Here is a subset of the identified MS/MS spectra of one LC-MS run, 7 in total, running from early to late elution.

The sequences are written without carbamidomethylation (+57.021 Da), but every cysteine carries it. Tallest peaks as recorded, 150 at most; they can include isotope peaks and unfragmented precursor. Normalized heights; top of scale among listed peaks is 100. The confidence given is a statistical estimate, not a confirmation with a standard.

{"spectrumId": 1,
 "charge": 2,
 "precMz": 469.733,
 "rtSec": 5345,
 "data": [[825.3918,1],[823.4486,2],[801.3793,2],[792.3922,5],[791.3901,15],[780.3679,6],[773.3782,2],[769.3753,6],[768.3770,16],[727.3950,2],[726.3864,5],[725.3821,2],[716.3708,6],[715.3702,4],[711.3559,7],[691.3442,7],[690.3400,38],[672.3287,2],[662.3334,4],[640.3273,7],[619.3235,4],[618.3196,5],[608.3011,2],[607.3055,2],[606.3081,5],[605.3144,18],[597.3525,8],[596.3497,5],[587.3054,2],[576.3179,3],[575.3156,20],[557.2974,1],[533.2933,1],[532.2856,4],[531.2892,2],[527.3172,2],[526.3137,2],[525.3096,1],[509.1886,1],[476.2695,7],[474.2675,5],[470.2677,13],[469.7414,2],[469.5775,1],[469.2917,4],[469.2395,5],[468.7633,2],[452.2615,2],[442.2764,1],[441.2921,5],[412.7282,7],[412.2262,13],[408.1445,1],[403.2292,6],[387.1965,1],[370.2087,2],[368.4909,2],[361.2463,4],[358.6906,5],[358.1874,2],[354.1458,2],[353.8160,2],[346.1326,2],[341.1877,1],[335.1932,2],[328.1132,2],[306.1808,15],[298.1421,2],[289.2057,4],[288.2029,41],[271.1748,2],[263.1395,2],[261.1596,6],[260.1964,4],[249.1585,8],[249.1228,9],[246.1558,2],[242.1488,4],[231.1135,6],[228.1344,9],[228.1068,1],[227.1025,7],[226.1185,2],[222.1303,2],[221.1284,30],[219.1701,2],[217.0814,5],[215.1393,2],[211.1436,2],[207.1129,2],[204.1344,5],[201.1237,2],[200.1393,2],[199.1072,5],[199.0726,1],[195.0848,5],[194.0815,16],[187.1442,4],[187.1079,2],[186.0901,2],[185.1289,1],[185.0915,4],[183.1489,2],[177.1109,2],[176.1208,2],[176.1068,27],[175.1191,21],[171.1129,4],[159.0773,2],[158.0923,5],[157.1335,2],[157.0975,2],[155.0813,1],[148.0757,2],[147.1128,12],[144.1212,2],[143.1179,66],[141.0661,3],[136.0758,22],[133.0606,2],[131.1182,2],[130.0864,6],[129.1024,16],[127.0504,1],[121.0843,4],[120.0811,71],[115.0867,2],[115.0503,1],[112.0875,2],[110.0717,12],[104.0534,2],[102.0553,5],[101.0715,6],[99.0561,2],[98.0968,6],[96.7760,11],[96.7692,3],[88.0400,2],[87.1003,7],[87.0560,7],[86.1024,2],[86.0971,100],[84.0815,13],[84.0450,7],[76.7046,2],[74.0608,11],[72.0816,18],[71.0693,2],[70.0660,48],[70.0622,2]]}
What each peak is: 86.0971 immonium L/I, 120.0811 immonium F, 288.2029 y2, 690.3400 y6, 221.1284 a2, 175.1191 y1, 575.3156 y5, 791.3901 y7, 74.0608 immonium T, 249.1228 b2, 87.1003 immonium L/I isotope, 691.3442 y6 isotope, 231.1135 b2-H2O, 403.2292 y3, 474.2675 y4, 158.0923 y1-NH3, 792.3922 y7 isotope, 121.0843 immonium F isotope, 289.2057 y2 isotope, 576.3179 y5 isotope, 88.0400 immonium D, 112.0875 immonium R-NH3, 271.1748 y2-NH3, 773.3782 y7-H2O, 176.1208 y1 isotope, 672.3287 y6-H2O, 222.1303 a2 isotope, 387.1965 y7-H2O++
Match: FTDTADLR
Certainty: 99%
Close rivals: nothing close
Mods: none | Theoretical neutral mass: 937.4505 Da | Bonds covered: 7 of 7 | Stretches of unproven order: none

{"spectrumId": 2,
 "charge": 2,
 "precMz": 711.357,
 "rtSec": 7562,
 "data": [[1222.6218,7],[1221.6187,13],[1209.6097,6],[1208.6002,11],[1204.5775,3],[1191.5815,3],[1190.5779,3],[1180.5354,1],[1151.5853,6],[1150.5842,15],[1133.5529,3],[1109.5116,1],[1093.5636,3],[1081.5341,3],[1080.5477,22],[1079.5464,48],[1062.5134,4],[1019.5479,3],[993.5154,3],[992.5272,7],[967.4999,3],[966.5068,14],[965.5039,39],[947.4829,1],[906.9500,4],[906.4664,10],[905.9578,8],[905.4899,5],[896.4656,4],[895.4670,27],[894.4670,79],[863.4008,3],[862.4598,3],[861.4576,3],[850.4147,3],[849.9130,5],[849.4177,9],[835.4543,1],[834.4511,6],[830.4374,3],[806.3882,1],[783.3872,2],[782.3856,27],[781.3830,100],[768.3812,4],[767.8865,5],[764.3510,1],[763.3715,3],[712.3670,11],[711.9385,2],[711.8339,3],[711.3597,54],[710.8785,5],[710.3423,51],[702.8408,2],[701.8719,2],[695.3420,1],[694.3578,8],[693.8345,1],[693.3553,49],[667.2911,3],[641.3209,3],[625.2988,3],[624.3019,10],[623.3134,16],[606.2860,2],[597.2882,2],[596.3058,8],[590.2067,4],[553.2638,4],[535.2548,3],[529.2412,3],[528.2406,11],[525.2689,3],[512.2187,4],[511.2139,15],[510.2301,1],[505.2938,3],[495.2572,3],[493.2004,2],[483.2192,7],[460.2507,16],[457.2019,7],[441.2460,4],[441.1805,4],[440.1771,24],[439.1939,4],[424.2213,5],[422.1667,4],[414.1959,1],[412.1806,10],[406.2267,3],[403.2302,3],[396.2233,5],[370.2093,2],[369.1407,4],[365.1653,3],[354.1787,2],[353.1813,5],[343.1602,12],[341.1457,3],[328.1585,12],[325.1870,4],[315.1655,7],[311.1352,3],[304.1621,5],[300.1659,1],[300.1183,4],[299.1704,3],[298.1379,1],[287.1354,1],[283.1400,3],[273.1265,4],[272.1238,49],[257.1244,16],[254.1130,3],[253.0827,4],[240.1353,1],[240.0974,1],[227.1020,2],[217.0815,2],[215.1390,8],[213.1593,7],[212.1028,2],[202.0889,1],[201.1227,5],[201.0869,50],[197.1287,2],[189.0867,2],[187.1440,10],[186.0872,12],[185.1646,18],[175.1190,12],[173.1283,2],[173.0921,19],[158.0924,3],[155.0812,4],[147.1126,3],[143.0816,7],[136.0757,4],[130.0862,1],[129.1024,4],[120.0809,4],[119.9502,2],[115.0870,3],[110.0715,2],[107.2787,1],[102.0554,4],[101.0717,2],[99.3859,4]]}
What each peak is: 781.3830 y7, 894.4670 y8, 201.0869 b2, 272.1238 b3, 1079.5464 y10, 965.5039 y9, 782.3856 y7 isotope, 895.4670 y8 isotope, 440.1771 b5-NH3, 1080.5477 y10 isotope, 173.0921 a2, 623.3134 y5, 257.1244 internal AAN, 460.2507 y4, 1150.5842 y11, 511.2139 b6-NH3, 966.5068 y9 isotope, 1221.6187 y12, 175.1190 y1, 343.1602 b4, 328.1585 internal AANA, 186.0872 internal AN, 528.2406 b6, 624.3019 b7-NH3, 457.2019 b5, 315.1655 a4, 143.0816 internal AA, 1222.6218 y12 isotope, 1151.5853 y11 isotope, 304.1621 y2, 136.0757 immonium Y, 102.0554 immonium E, 441.1805 b5-NH3 isotope, 273.1265 b3 isotope, 1062.5134 y10-NH3, 896.4656 y8 2nd isotope, 439.1939 b5-H2O, 512.2187 b6-NH3 isotope, 641.3209 b7, 1133.5529 y11-NH3, 158.0924 y1-NH3, 115.0870 internal AA-CO, 299.1704 internal NAL, 529.2412 b6 isotope, 403.2302 y3, 763.3715 y7-H2O, 254.1130 b3-H2O, 370.2093 internal ANAL, 606.2860 y5-NH3, 783.3872 y7 2nd isotope, 702.8408 prec-NH3++, 202.0889 b2 isotope, 695.3420 b8-NH3, 764.3510 y7-NH3, 287.1354 y2-NH3, 510.2301 b6-H2O
Match: AEAANALASYGVER
Certainty: 99%
Close rivals: nothing close
Mods: none | Theoretical neutral mass: 1420.6947 Da | Bonds covered: 11 of 13 | Stretches of unproven order: A1-E2, A8-S9

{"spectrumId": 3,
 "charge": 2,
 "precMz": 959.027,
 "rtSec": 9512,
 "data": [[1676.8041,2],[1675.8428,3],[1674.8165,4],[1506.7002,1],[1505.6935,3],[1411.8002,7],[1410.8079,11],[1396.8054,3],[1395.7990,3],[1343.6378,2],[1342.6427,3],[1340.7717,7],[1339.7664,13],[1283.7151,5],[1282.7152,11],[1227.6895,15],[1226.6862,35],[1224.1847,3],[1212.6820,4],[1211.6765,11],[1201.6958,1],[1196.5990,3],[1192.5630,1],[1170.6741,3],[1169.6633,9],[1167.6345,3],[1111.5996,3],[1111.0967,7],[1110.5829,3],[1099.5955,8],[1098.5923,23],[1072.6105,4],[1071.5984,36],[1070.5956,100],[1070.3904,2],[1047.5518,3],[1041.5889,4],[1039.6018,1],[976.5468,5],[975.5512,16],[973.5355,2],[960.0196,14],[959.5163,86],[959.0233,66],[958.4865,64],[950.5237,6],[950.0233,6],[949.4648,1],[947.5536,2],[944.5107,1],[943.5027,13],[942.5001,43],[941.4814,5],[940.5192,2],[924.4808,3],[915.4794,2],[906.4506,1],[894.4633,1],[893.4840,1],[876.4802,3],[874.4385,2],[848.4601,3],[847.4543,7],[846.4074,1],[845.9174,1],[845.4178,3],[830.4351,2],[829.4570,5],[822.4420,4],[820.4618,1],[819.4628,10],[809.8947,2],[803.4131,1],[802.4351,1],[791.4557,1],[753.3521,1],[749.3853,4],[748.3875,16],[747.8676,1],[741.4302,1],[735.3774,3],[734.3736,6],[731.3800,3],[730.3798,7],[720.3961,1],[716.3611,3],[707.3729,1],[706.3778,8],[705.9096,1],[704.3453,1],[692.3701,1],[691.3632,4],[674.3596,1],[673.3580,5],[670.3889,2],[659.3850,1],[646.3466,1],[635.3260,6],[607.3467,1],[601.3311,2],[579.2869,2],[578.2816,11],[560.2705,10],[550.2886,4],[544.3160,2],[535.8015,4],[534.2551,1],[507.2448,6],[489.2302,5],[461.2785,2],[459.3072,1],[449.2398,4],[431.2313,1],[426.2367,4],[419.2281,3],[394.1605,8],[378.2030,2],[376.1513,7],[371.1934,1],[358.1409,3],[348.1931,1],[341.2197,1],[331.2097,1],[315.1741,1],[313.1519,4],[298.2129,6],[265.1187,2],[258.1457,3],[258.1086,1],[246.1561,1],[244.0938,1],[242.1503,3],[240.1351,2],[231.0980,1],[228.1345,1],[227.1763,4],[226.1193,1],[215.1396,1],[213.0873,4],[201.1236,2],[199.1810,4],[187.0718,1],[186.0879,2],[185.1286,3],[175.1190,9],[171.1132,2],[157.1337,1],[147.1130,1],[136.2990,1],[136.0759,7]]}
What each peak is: 1070.5956 y11, 959.0233 prec++, 1071.5984 y11 isotope, 1226.6862 y13, 748.3875 b7, 1227.6895 y13 isotope, 1339.7664 y14, 578.2816 b5, 1410.8079 y15, 819.4628 a8, 560.2705 b5-H2O, 1169.6633 y12, 394.1605 b3, 136.0759 immonium Y, 376.1513 b3-H2O, 1411.8002 y15 isotope, 847.4543 b8, 730.3798 b7-H2O, 1340.7717 y14 isotope, 298.2129 internal LAL, 507.2448 b4, 950.5237 prec-H2O++ isotope, 950.0233 prec-H2O++, 489.2302 b4-H2O, 673.3580 b6-H2O, 1072.6105 y11 2nd isotope, 213.0873 b2-H2O, 449.2398 internal TYLA, 749.3853 b7 isotope, 691.3632 b6, 313.1519 internal PGAS, 535.8015 y11++, 550.2886 a5, 258.1457 internal ASV, 1170.6741 y12 isotope, 242.1503 internal ALG, 731.3800 b7-H2O isotope, 848.4601 b8 isotope, 185.1286 internal LA, 461.2785 internal YLAL, 378.2030 internal TYL, 579.2869 b5 isotope, 973.5355 y10, 265.1187 internal TY, 670.3889 y14++, 171.1132 internal LG, 240.1351 internal ASV-H2O, 231.0980 b2, 459.3072 y4, 692.3701 b6 isotope, 258.1086 internal AEG, 187.0718 internal EG, 147.1130 y1, 157.1337 internal LA-CO, 348.1931 internal YLA, 341.2197 internal ALGV, 705.9096 y15++, 659.3850 y6, 674.3596 b6-H2O isotope, 720.3961 a7, 226.1193 internal PGA, 741.4302 y7-NH3, 820.4618 a8 isotope
Match: ETYLALGVPGASVAEGVRK
Certainty: 99%
Close rivals: nothing close
Mods: none | Theoretical neutral mass: 1916.0367 Da | Bonds covered: 11 of 18 | Stretches of unproven order: E1-T2, G10-V13, A14-E15, G16-R18

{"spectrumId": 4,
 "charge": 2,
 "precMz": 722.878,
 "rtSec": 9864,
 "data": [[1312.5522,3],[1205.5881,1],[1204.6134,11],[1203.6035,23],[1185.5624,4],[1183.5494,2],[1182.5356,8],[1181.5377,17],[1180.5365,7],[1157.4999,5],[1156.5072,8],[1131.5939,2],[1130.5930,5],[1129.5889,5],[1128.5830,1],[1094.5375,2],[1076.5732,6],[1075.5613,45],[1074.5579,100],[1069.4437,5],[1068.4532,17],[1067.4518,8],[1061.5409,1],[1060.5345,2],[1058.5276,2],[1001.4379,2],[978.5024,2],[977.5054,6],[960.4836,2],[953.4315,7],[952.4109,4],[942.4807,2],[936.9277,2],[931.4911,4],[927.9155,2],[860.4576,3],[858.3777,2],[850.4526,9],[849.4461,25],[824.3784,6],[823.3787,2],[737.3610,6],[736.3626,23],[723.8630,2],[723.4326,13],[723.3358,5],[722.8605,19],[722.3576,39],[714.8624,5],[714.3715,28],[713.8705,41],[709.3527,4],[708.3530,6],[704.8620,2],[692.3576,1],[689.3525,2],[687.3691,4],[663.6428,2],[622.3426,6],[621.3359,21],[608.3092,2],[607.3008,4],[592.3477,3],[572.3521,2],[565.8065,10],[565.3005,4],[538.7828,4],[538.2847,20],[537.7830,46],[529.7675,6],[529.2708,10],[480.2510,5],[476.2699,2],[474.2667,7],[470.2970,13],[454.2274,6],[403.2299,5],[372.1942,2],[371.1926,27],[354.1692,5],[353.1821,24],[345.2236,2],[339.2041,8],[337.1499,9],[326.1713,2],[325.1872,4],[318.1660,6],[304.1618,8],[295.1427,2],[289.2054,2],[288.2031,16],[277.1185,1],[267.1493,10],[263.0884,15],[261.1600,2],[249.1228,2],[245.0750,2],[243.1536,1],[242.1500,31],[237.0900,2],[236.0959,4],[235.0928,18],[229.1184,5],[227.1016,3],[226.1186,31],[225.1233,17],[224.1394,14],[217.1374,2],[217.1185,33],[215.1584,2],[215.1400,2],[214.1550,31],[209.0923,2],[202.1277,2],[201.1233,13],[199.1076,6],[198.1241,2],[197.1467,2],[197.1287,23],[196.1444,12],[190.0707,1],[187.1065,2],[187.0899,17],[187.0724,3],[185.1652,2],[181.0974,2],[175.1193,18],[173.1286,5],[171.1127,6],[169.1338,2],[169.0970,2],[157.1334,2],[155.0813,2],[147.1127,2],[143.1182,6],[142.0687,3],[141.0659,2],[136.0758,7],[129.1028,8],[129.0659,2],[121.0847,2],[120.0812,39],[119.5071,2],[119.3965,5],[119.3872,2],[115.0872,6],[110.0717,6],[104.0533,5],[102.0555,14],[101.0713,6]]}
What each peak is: 1074.5579 y9, 537.7830 y9++, 1075.5613 y9 isotope, 713.8705 prec-H2O++, 120.0812 immonium F, 214.1550 a2, 226.1186 internal PQ, 242.1500 b2, 714.3715 prec-H2O++ isotope, 371.1926 b3, 849.4461 y7, 353.1821 b3-H2O, 736.3626 y6, 1203.6035 y10, 621.3359 y5, 538.2847 y9++ isotope, 175.1193 y1, 225.1233 b2-NH3, 102.0555 immonium E, 224.1394 b2-H2O, 201.1233 internal LD-CO, 1204.6134 y10 isotope, 529.2708 y9-NH3++, 850.4526 y7 isotope, 304.1618 y2, 339.2041 internal PQL, 474.2667 y4, 1076.5732 y9 2nd isotope, 977.5054 y8, 171.1127 internal AV, 199.1076 internal EP-CO, 143.1182 internal AV-CO, 529.7675 y9-NH3++ isotope, 737.3610 y6 isotope, 454.2274 internal PQLD, 622.3426 y5 isotope, 101.0713 a1, 229.1184 internal LD, 354.1692 b3-NH3, 480.2510 y8-H2O++, 403.2299 y3, 538.7828 y9++ 2nd isotope, 227.1016 internal EP, 121.0847 immonium F isotope, 198.1241 internal PQ-CO, 372.1942 b3 isotope, 978.5024 y8 isotope, 215.1584 a2 isotope, 960.4836 y8-NH3, 209.0923 internal EP-H2O, 202.1277 internal LD-CO isotope, 243.1536 b2 isotope, 692.3576 b6-NH3
Match: QLEPQLDFAVER
Certainty: 99%
Close rivals: nothing close
Mods: none | Theoretical neutral mass: 1443.7358 Da | Bonds covered: 10 of 11 | Stretches of unproven order: Q1-L2

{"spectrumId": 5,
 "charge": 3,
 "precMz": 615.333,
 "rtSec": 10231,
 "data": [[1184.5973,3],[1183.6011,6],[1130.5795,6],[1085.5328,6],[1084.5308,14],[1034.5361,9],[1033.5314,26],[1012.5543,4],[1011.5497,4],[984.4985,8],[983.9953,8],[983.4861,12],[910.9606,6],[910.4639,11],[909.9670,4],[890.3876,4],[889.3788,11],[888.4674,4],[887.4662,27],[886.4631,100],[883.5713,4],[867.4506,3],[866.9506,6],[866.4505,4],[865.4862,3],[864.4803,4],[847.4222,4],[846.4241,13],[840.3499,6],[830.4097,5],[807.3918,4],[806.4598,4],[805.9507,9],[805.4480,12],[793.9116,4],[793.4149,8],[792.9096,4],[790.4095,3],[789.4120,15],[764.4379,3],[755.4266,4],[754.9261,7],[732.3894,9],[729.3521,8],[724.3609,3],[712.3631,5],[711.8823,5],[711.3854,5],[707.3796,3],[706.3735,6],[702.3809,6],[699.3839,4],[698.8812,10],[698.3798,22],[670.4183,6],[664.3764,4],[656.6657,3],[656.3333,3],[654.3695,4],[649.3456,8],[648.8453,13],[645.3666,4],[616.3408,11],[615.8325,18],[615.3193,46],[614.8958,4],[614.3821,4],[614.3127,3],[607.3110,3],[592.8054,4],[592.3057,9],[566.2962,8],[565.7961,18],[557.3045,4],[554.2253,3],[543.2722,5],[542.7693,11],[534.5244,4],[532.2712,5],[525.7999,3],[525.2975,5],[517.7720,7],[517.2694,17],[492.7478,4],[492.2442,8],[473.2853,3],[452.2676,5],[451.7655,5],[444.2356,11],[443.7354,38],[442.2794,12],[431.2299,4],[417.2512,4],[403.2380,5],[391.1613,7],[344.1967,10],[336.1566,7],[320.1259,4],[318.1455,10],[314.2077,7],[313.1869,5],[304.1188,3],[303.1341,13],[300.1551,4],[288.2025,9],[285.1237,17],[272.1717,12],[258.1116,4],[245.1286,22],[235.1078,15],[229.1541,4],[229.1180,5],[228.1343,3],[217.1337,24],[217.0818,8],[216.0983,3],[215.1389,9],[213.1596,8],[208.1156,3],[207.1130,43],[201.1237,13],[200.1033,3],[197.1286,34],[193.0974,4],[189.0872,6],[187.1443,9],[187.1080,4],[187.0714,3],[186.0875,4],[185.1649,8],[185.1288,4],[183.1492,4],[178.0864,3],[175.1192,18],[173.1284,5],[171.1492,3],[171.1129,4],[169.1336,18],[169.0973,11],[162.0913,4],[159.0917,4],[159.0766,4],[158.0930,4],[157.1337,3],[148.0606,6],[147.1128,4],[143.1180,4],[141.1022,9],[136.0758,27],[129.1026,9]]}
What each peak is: 207.1130 a2, 698.3798 y12++, 175.1192 y1, 235.1078 b2, 1084.5308 y9, 648.8453 y11++, 846.4241 y7, 805.4480 y14++, 983.4861 y8, 542.7693 y9++, 318.1455 b3-H2O, 698.8812 y12++ isotope, 732.3894 y6, 805.9507 y14++ isotope, 592.3057 y10++, 492.2442 y8++, 649.3456 y11++ isotope, 314.2077 internal TIV, 336.1566 b3, 754.9261 y13++, 1183.6011 y10, 1085.5328 y9 isotope, 543.2722 y9++ isotope, 492.7478 y8++ isotope, 847.4222 y7 isotope, 755.4266 y13++ isotope, 699.3839 y12++ 2nd isotope, 431.2299 b4-H2O, 806.4598 y14++ 2nd isotope, 158.0930 y1-NH3, 592.8054 y10++ isotope, 473.2853 y4, 208.1156 a2 isotope, 1184.5973 y10 isotope
Match: SFTIVIVTHNMQQAVR
Certainty: 99%
Close rivals: nothing close
Mods: none | Theoretical neutral mass: 1842.9774 Da | Bonds covered: 11 of 15 | Stretches of unproven order: S1-F2, M11-Q12, Q13-V15

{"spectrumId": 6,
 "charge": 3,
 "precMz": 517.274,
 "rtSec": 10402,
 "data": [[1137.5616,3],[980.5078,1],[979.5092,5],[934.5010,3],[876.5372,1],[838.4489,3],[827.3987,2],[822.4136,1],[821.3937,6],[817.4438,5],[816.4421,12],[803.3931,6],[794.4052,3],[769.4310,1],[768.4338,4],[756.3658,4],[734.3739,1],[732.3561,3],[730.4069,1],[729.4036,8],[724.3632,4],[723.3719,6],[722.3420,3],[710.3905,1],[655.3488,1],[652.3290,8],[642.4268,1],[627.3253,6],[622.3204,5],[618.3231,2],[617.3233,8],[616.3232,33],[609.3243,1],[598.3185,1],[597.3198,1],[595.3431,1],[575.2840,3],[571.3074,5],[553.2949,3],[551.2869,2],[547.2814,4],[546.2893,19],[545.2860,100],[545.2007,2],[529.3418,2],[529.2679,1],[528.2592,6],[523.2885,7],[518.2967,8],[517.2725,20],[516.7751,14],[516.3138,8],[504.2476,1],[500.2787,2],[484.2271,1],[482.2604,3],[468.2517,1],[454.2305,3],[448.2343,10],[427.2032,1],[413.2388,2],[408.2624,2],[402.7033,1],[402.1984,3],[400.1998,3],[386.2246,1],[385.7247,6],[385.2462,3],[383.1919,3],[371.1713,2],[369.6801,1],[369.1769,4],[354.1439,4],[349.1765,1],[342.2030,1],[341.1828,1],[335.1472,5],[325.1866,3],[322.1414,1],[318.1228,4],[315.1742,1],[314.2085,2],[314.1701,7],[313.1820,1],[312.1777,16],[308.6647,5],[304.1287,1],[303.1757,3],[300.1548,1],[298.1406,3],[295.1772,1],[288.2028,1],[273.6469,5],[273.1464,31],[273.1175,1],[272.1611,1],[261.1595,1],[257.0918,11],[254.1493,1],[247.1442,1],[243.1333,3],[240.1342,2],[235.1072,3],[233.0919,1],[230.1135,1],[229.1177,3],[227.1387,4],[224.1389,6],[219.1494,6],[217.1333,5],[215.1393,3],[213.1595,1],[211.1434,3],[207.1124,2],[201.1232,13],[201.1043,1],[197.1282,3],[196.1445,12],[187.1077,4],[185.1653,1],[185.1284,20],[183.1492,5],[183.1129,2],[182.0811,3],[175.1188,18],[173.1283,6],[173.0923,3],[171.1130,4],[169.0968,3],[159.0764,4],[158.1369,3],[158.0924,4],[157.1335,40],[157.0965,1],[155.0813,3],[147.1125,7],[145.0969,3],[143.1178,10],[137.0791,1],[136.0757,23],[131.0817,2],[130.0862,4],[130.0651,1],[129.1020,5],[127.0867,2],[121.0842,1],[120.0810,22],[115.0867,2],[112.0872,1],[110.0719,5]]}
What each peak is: 545.2860 y4, 157.1335 a2, 616.3232 y5, 273.1464 y4++, 136.0757 immonium Y, 517.2725 prec+++, 185.1284 b2, 546.2893 y4 isotope, 175.1188 y1, 201.1232 internal SL, 816.4421 y7, 448.2343 y3, 729.4036 y6, 617.3233 y5 isotope, 314.1701 b3, 173.1283 internal SL-CO, 528.2592 y4-NH3, 803.3931 b8-H2O, 821.3937 b8, 183.1492 internal PL-CO, 335.1472 y2, 817.4438 y7 isotope, 308.6647 y5++, 571.3074 b6, 979.5092 y8, 273.6469 y4++ isotope, 159.0764 internal SA, 158.0924 y1-NH3, 318.1228 y2-NH3, 187.1077 internal VS, 1137.5616 y10, 229.1177 internal EV, 211.1434 internal PL, 169.0968 internal AP, 243.1333 internal LE, 553.2949 b6-H2O, 158.1369 a2 isotope, 215.1393 internal LE-CO, 235.1072 internal AY, 482.2604 b5-H2O, 385.2462 a4, 183.1129 internal SL-H2O, 131.0817 internal SA-CO, 207.1124 internal AY-CO, 413.2388 b4, 618.3231 y5 2nd isotope, 500.2787 b5, 371.1713 internal PLC, 300.1548 y5-NH3++, 734.3739 b7, 254.1493 internal SLA-H2O, 980.5078 y8 isotope, 322.1414 internal SAY, 112.0872 immonium R-NH3, 304.1287 internal SAY-H2O, 137.0791 immonium Y isotope, 342.2030 internal LEV, 272.1611 internal SLA, 315.1742 b3 isotope, 730.4069 y6 isotope
Match: ALEVSAYSLAPLCR
Certainty: 99%
Close rivals: nothing close
Mods: only the fixed ones | Theoretical neutral mass: 1548.7970 Da | Bonds covered: 12 of 13 | Stretches of unproven order: A1-L2

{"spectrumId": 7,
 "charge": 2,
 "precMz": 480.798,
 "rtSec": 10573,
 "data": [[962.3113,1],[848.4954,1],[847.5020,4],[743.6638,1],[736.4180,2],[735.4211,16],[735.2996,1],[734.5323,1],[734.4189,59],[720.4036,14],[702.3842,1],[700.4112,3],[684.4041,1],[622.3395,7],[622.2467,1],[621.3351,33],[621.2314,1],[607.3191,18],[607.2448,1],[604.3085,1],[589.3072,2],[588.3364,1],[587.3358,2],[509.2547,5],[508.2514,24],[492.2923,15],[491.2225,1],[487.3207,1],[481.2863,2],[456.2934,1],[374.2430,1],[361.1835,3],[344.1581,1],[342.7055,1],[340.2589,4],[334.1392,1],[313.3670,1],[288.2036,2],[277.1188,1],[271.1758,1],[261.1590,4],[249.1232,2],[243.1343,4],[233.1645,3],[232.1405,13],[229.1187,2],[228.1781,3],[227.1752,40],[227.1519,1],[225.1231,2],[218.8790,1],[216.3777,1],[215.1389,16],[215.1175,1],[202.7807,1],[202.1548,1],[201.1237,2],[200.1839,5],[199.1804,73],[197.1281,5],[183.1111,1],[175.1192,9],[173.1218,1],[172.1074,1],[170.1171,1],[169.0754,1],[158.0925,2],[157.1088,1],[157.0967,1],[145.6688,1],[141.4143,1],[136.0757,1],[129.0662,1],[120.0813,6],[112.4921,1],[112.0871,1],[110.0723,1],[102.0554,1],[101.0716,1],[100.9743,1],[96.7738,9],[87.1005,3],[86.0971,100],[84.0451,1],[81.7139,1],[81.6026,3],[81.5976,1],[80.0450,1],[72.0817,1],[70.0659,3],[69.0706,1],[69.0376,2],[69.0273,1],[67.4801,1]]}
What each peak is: 86.0971 immonium L/I, 199.1804 a2, 734.4189 y6, 227.1752 b2, 621.3351 y5, 508.2514 y4, 735.4211 y6 isotope, 232.1405 y2, 175.1192 y1, 622.3395 y5 isotope, 120.0813 immonium F, 200.1839 a2 isotope, 509.2547 y4 isotope, 340.2589 b3, 261.1590 internal LF, 847.5020 y7, 233.1645 internal LF-CO, 361.1835 y3, 87.1005 immonium L/I isotope, 228.1781 b2 isotope, 158.0925 y1-NH3, 736.4180 y6 2nd isotope, 249.1232 internal FE-CO, 491.2225 y4-NH3, 277.1188 internal FE, 112.0871 immonium R-NH3, 84.0451 immonium E-H2O, 344.1581 y3-NH3, 102.0554 immonium E, 374.2430 internal LLF, 334.1392 internal FEG, 604.3085 y5-NH3, 157.1088 y1-H2O
Match: IILLFEGR
Certainty: 99%
Close rivals: nothing close
Mods: none | Theoretical neutral mass: 959.5804 Da | Bonds covered: 7 of 7 | Stretches of unproven order: none

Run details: Sample conditions: organism: Synechococcus; treatment: cyanophage infection. Proteins were cut into peptides with trypsin. Instrument: Q Exactive (fragmentation by HCD).